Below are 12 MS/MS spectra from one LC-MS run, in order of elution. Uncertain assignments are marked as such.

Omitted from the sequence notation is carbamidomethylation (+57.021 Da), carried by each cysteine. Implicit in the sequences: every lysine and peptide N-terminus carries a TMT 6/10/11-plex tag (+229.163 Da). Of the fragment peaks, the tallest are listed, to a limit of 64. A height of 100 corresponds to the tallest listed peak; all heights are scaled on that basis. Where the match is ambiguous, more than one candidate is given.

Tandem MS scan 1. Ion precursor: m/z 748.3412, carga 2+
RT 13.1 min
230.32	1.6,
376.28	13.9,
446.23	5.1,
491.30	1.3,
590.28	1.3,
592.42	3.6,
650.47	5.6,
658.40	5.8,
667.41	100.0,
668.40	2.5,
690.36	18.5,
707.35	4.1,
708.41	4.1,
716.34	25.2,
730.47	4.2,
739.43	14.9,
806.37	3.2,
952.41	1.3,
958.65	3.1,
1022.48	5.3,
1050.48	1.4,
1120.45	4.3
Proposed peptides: {"SEGSM(ox)S(ph)TDK": 0.80, "SEGS(ph)M(ox)STDK": 0.15}
Source protein: SAFB-like transcription modulator (SLTM, Q9NWH9)
Precursor neutral mass: 1494.668 Da
Annotated peaks under the best match: 376.28: y(1) +K | 491.30: y(2) +D | 592.42: y(3) +T | 1050.48: y(7) | 446.23: b(2) +SE | 590.28: b(4) +GS | 1120.45: b(8) | 952.41: y(7)-H3PO4 | 806.37: b(6)-H3PO4 | 1022.48: b(8)-H3PO4 | 739.43: precursor-H2O 2+

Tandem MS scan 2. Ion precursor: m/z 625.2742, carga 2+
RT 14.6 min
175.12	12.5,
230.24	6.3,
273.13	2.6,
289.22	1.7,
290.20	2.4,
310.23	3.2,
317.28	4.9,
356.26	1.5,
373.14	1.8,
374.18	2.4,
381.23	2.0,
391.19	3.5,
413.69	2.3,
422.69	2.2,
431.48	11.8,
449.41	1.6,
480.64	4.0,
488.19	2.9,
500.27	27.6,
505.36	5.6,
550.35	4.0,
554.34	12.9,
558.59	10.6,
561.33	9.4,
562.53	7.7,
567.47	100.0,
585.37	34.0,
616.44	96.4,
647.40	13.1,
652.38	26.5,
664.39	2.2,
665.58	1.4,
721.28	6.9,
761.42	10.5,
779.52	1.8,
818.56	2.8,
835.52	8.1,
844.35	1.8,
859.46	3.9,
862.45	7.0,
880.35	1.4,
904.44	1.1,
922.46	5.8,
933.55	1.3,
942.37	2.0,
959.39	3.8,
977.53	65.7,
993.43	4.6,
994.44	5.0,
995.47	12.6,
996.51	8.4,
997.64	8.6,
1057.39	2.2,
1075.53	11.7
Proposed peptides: {"SNS(ph)FNTDR": 0.98}
Monoisotopic mass: 1248.5339 Da
Intensity explained: 55%
Source protein: Protein TASOR (TASOR, Q9UK61)
Precursor neutral mass: 1248.534 Da
Annotated peaks: 175.12: y(1) +R | 290.20: y(2) +D | 391.19: y(3) +T | 505.36: y(4) +N | 652.38: y(5) +F | 317.28: b(1) +S | 431.48: b(2) +N | 859.46: b(5) +S(ph)FN | 1075.53: b(7) +TD | 273.13: y(2)-NH3 | 374.18: y(3)-NH3 | 488.19: y(4)-NH3 | 721.28: y(6)-H3PO4 | 835.52: y(7)-H3PO4 | 500.27: b(3)-H3PO4 | 647.40: b(4)-H3PO4 | 761.42: b(5)-H3PO4 | 862.45: b(6)-H3PO4 | 977.53: b(7)-H3PO4 | 616.44: precursor-H2O 2+

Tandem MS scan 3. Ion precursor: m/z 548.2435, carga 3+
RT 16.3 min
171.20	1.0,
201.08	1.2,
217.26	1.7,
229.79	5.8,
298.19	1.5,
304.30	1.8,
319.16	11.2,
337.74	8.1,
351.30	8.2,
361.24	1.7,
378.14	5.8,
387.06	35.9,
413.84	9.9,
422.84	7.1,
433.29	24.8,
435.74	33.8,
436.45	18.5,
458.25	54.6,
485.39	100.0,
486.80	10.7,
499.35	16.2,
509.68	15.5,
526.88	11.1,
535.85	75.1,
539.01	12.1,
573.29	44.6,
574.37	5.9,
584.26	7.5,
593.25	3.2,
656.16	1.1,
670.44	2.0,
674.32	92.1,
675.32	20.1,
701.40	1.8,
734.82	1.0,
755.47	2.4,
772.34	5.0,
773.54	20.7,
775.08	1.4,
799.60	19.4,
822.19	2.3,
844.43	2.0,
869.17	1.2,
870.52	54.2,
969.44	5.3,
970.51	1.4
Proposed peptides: {"SGS(ph)EEAVTDPGER": 0.55, "S(ph)GSEEAVTDPGER": 0.45}
Source protein: Piezo-type mechanosensitive ion channel component 1 (PIEZO1, Q92508)
Precursor neutral mass: 1641.709 Da
Annotated peaks under the best match: 458.25: y(4) | 229.79: y(4) 2+ | 573.29: y(5) +D | 674.32: y(6) +T | 337.74: y(6) 2+ | 773.54: y(7) +V | 422.84: y(8) 2+ +A | 799.60: b(5) | 870.52: b(6) +A | 435.74: b(6) 2+ | 969.44: b(7) +V | 485.39: b(7) 2+ | 535.85: b(8) 2+ +T | 755.47: y(7)-H2O | 378.14: y(7)-H2O 2+ | 413.84: y(8)-H2O 2+ | 701.40: b(5)-H3PO4 | 351.30: b(5)-H3PO4 2+ | 772.34: b(6)-H3PO4 | 486.80: b(8)-H3PO4 2+ | 526.88: b(8)-H2O 2+ | 584.26: b(9)-H2O 2+ | 387.06: b(6)-H3PO4 2+ or y(7) 2+ | 574.37: y(5) iso1 | 675.32: y(6) iso1 | 970.51: b(7) iso1

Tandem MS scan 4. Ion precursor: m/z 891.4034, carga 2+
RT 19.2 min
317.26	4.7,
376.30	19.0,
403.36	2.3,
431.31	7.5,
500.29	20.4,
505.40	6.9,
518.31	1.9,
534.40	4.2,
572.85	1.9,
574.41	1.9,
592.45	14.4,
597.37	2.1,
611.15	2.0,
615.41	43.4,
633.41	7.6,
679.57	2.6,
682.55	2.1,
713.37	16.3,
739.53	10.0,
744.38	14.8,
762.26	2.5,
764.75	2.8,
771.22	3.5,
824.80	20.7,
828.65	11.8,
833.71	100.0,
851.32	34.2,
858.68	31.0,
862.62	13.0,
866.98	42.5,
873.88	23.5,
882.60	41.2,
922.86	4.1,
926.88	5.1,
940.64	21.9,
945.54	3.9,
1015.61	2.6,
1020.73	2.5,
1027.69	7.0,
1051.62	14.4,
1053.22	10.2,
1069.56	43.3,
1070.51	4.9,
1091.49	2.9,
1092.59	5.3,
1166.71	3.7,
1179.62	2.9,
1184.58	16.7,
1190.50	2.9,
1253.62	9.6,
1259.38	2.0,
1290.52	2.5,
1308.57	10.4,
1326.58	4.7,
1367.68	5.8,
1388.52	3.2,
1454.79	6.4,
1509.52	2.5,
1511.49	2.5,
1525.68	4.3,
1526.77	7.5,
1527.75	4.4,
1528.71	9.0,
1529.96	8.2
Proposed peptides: {"SNSDES(ph)NFSEK": 0.55, "SNS(ph)DESNFSEK": 0.45}
Source protein: B-cell lymphoma/leukemia 10 (BCL10, O95999)
Precursor neutral mass: 1780.792 Da
Annotated peaks under the best match: 376.30: y(1) +K | 505.40: y(2) +E | 592.45: y(3) +S | 739.53: y(4) +F | 1020.73: y(6) +S(ph)N | 317.26: b(1) +S | 431.31: b(2) +N | 518.31: b(3) +S | 633.41: b(4) +D | 762.26: b(5) +E | 1190.50: b(8) +S(ph)NF | 574.41: y(3)-H2O | 1051.62: y(7)-H3PO4 | 1166.71: y(8)-H3PO4 | 1253.62: y(9)-H3PO4 | 1367.68: y(10)-H3PO4 | 500.29: b(3)-H2O | 615.41: b(4)-H2O | 744.38: b(5)-H2O | 945.54: b(7)-H3PO4 | 1092.59: b(8)-H3PO4 | 1179.62: b(9)-H3PO4 | 1308.57: b(10)-H3PO4 | 1388.52: b(10)-H2O | 403.36: a(2) | 882.60: precursor-H2O 2+

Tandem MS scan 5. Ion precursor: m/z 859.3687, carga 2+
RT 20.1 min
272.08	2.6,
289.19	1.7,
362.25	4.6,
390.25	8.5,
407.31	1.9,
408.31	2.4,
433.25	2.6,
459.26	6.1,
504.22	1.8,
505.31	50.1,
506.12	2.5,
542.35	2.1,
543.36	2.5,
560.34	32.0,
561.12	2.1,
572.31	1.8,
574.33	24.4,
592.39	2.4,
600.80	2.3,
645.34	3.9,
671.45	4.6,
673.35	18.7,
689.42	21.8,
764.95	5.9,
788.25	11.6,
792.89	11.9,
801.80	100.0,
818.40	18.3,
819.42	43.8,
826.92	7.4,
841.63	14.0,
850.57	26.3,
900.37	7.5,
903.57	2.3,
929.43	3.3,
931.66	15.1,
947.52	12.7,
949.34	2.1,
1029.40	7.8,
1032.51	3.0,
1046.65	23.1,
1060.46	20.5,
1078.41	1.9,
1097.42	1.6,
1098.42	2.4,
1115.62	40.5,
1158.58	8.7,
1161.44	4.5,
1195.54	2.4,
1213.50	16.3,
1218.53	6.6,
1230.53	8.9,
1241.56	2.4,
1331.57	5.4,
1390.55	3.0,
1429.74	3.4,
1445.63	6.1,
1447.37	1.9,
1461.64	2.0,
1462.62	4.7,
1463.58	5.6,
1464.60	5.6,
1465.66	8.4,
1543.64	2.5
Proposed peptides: {"CDS(ph)VEEETGINR": 0.99}
Monoisotopic mass: 1716.7229 Da
Intensity explained: 60%
Source protein: 3-hydroxy-3-methylglutaryl-coenzyme A reductase (HMGCR, P04035)
Precursor neutral mass: 1716.723 Da
Annotated peaks: 289.19: y(2) +NR | 459.26: y(4) +GI | 560.34: y(5) +T | 689.42: y(6) +E | 818.40: y(7) +E | 947.52: y(8) +E | 1046.65: y(9) +V | 1213.50: y(10) +S(ph) | 390.25: b(1) +C | 505.31: b(2) +D | 900.37: b(5) +S(ph)VE | 1029.40: b(6) +E | 1158.58: b(7) +E | 1429.74: b(10) +TGI | 1543.64: b(11) +N | 272.08: y(2)-NH3 | 542.35: y(5)-H2O | 543.36: y(5)-NH3 | 671.45: y(6)-H2O | 929.43: y(8)-H2O | 1115.62: y(10)-H3PO4 | 1195.54: y(10)-H2O | 1230.53: y(11)-H3PO4 | 574.33: b(3)-H3PO4 | 673.35: b(4)-H3PO4 | 1060.46: b(7)-H3PO4 | 1161.44: b(8)-H3PO4 | 1241.56: b(8)-H2O | 1218.53: b(9)-H3PO4 | 1331.57: b(10)-H3PO4 | 1445.63: b(11)-H3PO4 | 362.25: a(1) | 850.57: precursor-H2O 2+ | 506.12: b(2) iso1

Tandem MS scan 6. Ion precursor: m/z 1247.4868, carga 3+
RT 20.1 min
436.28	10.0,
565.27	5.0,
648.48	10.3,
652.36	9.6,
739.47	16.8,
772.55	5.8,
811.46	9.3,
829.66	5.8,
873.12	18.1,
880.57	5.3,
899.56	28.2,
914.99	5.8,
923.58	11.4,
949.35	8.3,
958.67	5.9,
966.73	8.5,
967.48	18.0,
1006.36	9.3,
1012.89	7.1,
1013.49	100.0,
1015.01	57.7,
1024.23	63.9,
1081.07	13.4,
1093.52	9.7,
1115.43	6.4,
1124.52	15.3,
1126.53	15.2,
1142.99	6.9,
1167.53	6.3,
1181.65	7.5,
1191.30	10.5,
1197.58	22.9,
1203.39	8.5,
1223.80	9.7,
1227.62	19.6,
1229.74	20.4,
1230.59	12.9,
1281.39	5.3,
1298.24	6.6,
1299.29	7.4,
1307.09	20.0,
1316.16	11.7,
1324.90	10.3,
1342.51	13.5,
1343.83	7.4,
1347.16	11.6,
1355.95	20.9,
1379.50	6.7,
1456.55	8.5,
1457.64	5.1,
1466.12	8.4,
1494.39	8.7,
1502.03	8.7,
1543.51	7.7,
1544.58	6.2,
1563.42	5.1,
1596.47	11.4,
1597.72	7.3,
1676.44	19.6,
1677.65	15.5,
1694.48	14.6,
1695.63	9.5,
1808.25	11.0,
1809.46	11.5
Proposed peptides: {"SESDYS(ph)DGDNDSINSTSNSNDTINCSSESSSR": 0.60, "S(ph)ESDYSDGDNDSINSTSNSNDTINCSSESSSR": 0.10, "SES(ph)DYSDGDNDSINSTSNSNDTINCSSESSSR": 0.05}
Precursor neutral mass: 3739.439 Da
Annotated peaks under the best match: 436.28: y(4) | 565.27: y(5) +E | 652.36: y(6) +S | 739.47: y(7) +S | 899.56: y(8) +C | 1013.49: y(9) +N | 1126.53: y(10) +I | 1227.62: y(11) +T | 1342.51: y(12) +D | 1456.55: y(13) +N | 1543.51: y(14) +S | 772.55: y(14) 2+ | 829.66: y(15) 2+ +N | 873.12: y(16) 2+ +S | 923.58: y(17) 2+ +T | 1024.23: y(19) 2+ +NS | 1181.65: y(22) 2+ +DSI | 1324.90: y(25) 2+ +GDN | 648.48: b(4) | 811.46: b(5) +Y | 1093.52: b(7) +S(ph)D | 1379.50: b(10) +GDN | 1494.39: b(11) +D | 1694.48: b(13) +SI | 1142.99: b(19) 2+ | 1502.03: b(25) 2+ | 1015.01: y(19)-H2O 2+ | 1229.74: y(23)-H2O 2+ | 880.57: b(6)-H3PO4 | 1167.53: b(9)-H3PO4 | 1281.39: b(10)-H3PO4 | 1191.30: b(20)-H2O 2+ | 1299.29: b(22)-H2O 2+ | 1457.64: y(13) iso1 | 1544.58: y(14) iso1 | 1695.63: b(13) iso1

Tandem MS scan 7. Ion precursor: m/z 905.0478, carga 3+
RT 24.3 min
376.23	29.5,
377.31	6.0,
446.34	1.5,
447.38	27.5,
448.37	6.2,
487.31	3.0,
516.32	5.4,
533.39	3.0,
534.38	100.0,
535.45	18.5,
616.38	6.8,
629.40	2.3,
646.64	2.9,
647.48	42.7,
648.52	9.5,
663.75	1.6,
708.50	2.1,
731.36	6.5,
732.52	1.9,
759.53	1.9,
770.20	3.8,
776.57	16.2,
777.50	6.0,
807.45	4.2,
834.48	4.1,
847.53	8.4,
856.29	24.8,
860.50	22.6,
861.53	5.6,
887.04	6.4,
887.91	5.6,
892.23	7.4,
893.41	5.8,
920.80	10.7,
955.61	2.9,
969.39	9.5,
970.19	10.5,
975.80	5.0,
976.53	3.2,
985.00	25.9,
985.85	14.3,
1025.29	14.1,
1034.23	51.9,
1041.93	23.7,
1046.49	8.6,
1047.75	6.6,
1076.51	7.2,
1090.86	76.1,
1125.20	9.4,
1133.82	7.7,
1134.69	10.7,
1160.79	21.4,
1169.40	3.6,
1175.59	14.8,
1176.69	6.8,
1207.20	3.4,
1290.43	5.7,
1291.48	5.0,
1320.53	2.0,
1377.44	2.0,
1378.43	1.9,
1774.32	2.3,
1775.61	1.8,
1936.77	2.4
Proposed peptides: {"AGEEDEGEEDSDS(ph)DYEISAK": 0.70, "AGEEDEGEEDS(ph)DSDYEISAK": 0.20, "AGEEDEGEEDSDSDY(ph)EISAK": 0.10}
Source protein: NBAS subunit of NRZ tethering complex (NBAS, A2RRP1)
Precursor neutral mass: 2712.122 Da
Annotated peaks under the best match: 376.23: y(1) +K | 447.38: y(2) +A | 534.38: y(3) +S | 647.48: y(4) +I | 776.57: y(5) +E | 834.48: y(12) 2+ | 1207.20: y(19) 2+ | 487.31: b(3) +AGE | 616.38: b(4) +E | 731.36: b(5) +D | 860.50: b(6) +E | 1046.49: b(8) +GE | 1175.59: b(9) +E | 1290.43: b(10) +D | 969.39: b(15) 2+ | 1034.23: b(16) 2+ +E | 1090.86: b(17) 2+ +I | 516.32: y(3)-H2O | 629.40: y(4)-H2O | 920.80: b(15)-H3PO4 2+ | 985.00: b(16)-H3PO4 2+ | 1125.20: b(18)-H2O 2+ | 1160.79: b(19)-H2O 2+ | 1025.29: b(16)-H2O 2+ or b(16)-NH3 2+ | 377.31: y(1) iso1 | 448.37: y(2) iso1 | 535.45: y(3) iso1 | 648.52: y(4) iso1 | 732.52: b(5) iso1 | 777.50: y(5) iso1 | 861.53: b(6) iso1 | 1176.69: b(9) iso1 | 1291.48: b(10) iso1

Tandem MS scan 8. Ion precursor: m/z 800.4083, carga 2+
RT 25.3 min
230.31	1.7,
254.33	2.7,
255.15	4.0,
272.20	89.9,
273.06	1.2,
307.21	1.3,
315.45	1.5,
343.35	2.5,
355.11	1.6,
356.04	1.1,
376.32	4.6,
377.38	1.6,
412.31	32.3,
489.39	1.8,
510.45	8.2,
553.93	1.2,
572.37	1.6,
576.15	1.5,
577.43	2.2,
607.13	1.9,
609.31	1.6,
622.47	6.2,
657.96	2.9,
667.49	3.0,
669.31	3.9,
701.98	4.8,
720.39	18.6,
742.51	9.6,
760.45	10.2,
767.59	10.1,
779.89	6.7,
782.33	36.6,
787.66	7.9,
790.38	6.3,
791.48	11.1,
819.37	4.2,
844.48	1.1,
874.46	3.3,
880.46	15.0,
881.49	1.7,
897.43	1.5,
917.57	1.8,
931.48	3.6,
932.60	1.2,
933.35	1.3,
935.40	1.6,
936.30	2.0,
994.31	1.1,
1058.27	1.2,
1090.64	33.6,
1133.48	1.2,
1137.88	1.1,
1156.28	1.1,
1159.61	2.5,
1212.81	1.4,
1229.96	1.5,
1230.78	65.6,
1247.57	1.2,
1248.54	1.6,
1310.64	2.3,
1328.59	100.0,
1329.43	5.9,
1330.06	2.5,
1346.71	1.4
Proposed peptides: {"LS(ph)PLPGGPGAGDPR": 0.99}
Monoisotopic mass: 1598.8021 Da
Intensity explained: 73%
Source protein: NGFI-A-binding protein 2 (NAB2, Q15742)
Precursor neutral mass: 1598.802 Da
Annotated peaks: 272.20: y(2) +PR | 669.31: y(7) | 880.46: y(10) +PGG | 1090.64: y(12) +PL | 343.35: b(1) +L | 510.45: b(2) +S(ph) | 720.39: b(4) +PL | 874.46: b(6) +PG | 931.48: b(7) +G | 1328.59: b(12) | 255.15: y(2)-NH3 | 1159.61: y(13)-H3PO4 | 412.31: b(2)-H3PO4 | 622.47: b(4)-H3PO4 | 1230.78: b(12)-H3PO4 | 1310.64: b(12)-H2O | 791.48: precursor-H2O 2+ | 881.49: y(10) iso1 | 932.60: b(7) iso1 | 1329.43: b(12) iso1

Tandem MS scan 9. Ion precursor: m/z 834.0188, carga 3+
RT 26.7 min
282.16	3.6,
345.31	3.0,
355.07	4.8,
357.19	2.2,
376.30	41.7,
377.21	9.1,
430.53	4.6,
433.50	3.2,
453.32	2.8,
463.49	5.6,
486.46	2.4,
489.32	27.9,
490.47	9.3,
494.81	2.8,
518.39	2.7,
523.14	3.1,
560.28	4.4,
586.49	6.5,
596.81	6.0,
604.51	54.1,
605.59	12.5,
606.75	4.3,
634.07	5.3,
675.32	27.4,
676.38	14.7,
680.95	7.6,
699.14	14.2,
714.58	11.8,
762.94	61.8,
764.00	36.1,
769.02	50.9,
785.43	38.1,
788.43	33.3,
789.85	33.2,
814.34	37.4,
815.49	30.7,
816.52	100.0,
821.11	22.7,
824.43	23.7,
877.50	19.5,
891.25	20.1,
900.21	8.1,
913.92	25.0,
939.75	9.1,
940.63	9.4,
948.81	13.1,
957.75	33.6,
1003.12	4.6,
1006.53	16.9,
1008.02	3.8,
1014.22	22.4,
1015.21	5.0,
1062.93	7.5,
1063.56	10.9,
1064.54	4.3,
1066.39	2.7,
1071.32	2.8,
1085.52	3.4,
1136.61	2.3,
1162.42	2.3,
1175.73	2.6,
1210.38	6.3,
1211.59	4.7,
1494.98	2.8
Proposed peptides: {"DSNELS(ph)DS(ph)AGEEDSADLK": 0.70, "DS(ph)NELS(ph)DSAGEEDSADLK": 0.15, "DS(ph)NELSDS(ph)AGEEDSADLK": 0.10}
Source protein: ATPase MORC2 (MORC2, Q9Y6X9)
Precursor neutral mass: 2499.035 Da
Annotated peaks under the best match: 376.30: y(1) +K | 489.32: y(2) +L | 604.51: y(3) +D | 877.50: y(6) +DSA | 1006.53: y(7) +E | 596.81: y(9) 2+ +GE | 345.31: b(1) +D | 675.32: b(4) +SNE | 788.43: b(5) +L | 948.81: b(15) 2+ | 1062.93: b(17) 2+ +DL | 586.49: y(3)-H2O | 699.14: b(11)-H3PO4 2+ | 821.11: b(13)-H3PO4 2+ | 900.21: b(15)-H3PO4 2+ | 939.75: b(15)-H2O 2+ | 957.75: b(16)-H3PO4 2+ | 1014.22: b(17)-H3PO4 2+ | 518.39: a(3) | 377.21: y(1) iso1 | 490.47: y(2) iso1 | 605.59: y(3) iso1 | 676.38: b(4) iso1

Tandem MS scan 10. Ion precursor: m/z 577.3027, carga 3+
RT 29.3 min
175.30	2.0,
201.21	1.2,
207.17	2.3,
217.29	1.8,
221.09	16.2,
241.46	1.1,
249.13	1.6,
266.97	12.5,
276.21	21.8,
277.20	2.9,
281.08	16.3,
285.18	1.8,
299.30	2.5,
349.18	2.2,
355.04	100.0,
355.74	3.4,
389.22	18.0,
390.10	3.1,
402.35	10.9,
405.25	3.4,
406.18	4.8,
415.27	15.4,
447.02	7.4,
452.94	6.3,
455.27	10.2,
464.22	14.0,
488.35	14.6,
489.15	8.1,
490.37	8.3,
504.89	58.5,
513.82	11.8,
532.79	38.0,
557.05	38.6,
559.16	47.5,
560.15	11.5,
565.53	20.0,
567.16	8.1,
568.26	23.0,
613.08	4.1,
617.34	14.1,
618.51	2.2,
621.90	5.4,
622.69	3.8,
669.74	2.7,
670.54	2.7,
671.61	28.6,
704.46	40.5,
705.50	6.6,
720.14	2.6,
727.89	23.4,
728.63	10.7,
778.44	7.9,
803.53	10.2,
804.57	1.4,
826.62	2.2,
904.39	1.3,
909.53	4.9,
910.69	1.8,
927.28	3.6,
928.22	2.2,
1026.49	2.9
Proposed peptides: {"TQS(ph)SLTVSEVLTR": 0.45, "TQSS(ph)LTVSEVLTR": 0.40, "T(ph)QSSLTVSEVLTR": 0.10}
Source protein: Leucine zipper protein 1 (LUZP1, Q86V48)
Precursor neutral mass: 1728.886 Da
Annotated peaks under the best match: 276.21: y(2) +TR | 389.22: y(3) +L | 488.35: y(4) +V | 617.34: y(5) +E | 704.46: y(6) +S | 803.53: y(7) +V | 402.35: y(7) 2+ | 452.94: y(8) 2+ +T | 464.22: b(6) 2+ | 1026.49: b(7) +V | 513.82: b(7) 2+ | 557.05: b(8) 2+ +S | 621.90: b(9) 2+ +E | 671.61: b(10) 2+ +V | 727.89: b(11) 2+ +L | 778.44: b(12) 2+ +T | 909.53: b(6)-H2O | 415.27: b(6)-H3PO4 2+ | 455.27: b(6)-H2O 2+ | 504.89: b(7)-H2O 2+ | 390.10: y(3) iso1 | 618.51: y(5) iso1 | 705.50: y(6) iso1 | 804.57: y(7) iso1 | 910.69: b(6)-H2O iso1

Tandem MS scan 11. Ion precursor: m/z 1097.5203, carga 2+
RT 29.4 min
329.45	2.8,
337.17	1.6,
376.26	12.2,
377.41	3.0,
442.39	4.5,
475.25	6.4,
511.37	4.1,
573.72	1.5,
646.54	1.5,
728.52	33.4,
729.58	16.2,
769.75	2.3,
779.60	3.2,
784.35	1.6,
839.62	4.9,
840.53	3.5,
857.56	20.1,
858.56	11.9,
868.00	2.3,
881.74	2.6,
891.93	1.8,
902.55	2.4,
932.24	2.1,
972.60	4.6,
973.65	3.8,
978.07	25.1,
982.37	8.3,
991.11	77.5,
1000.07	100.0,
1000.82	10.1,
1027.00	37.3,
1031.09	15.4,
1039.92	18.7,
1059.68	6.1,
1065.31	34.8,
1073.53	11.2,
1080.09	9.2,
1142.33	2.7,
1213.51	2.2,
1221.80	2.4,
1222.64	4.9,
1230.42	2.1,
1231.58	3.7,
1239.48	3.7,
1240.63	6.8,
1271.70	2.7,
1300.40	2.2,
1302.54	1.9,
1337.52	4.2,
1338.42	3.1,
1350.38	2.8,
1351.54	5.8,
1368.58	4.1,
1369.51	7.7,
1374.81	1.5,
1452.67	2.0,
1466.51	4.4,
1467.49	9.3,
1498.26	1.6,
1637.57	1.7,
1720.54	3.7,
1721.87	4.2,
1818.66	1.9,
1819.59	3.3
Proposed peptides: {"VLS(ph)S(ph)TSEEDEPGVVK": 0.35, "VLS(ph)STS(ph)EEDEPGVVK": 0.25, "VLS(ph)ST(ph)SEEDEPGVVK": 0.10, "VLSS(ph)TS(ph)EEDEPGVVK": 0.10}
Source protein: Nuclear receptor coactivator 7 (NCOA7, Q8NI08)
Precursor neutral mass: 2193.026 Da
Annotated peaks under the best match: 376.26: y(1) +K | 475.25: y(2) +V | 728.52: y(5) +PGV | 857.56: y(6) +E | 972.60: y(7) +D | 329.45: b(1) +V | 442.39: b(2) +L | 1222.64: b(8) | 1337.52: b(9) +D | 1466.51: b(10) +E | 839.62: y(6)-H2O | 868.00: y(13)-H2O 2+ | 511.37: b(3)-H3PO4 | 779.60: b(5)-H3PO4 | 1239.48: b(9)-H3PO4 | 1368.58: b(10)-H3PO4 | 377.41: y(1) iso1 | 729.58: y(5) iso1 | 858.56: y(6) iso1 | 1338.42: b(9) iso1

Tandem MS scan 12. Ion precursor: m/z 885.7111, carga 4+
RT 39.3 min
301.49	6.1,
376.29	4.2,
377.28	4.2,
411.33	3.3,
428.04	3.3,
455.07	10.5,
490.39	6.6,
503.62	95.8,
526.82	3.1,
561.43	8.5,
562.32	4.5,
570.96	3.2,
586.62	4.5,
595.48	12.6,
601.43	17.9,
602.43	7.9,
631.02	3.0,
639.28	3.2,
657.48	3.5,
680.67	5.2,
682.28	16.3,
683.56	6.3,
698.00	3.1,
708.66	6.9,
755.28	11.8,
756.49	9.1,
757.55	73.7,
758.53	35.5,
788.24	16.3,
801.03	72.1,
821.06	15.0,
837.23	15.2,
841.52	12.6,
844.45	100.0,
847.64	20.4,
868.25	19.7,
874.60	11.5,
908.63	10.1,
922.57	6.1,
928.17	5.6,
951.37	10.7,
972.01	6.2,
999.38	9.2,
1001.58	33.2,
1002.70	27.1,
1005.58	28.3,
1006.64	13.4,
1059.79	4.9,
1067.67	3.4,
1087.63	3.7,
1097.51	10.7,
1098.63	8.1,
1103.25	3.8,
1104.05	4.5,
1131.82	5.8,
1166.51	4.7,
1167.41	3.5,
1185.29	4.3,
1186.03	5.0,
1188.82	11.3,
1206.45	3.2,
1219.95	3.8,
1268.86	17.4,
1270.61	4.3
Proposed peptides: {"LFAPVPFPSGSTEDVS(ph)PSGPQQPPPLPQK": 0.60, "LFAPVPFPSGSTEDVSPS(ph)GPQQPPPLPQK": 0.10, "LFAPVPFPSGS(ph)TEDVSPSGPQQPPPLPQK": 0.10}
Precursor neutral mass: 3538.815 Da
Annotated peaks under the best match: 376.29: y(1) +K | 601.43: y(3) +PQ | 908.63: y(6) +PPL | 455.07: y(6) 2+ | 1005.58: y(7) +P | 503.62: y(7) 2+ | 708.66: y(11) 2+ | 490.39: b(2) +LF | 561.43: b(3) +A | 757.55: b(5) +PV | 1001.58: b(7) +PF | 1097.51: y(18)-NH3 2+ or y(18)-H2O 2+ | 602.43: y(3) iso1 | 758.53: b(5) iso1 | 1006.64: y(7) iso1

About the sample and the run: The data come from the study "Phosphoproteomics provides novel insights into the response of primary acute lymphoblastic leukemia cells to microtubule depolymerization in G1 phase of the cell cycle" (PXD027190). Taxonomy: Homo sapiens. Recorded for this sample: strain: ALL-5 primary acute lymphoblastic leukemia cells; material: cells (G1 phase, elutriated); health: acute lymphoblastic leukemia; medium: Iscove's Modified Dulbecco's Medium with supplements; extract: phosphopeptide enriched (TiO2 and Fe-NTA). The digestion used trypsin. Source instrument: Orbitrap Fusion Lumos. Low-resolution MS/MS; allow 0.5 m/z on fragment masses.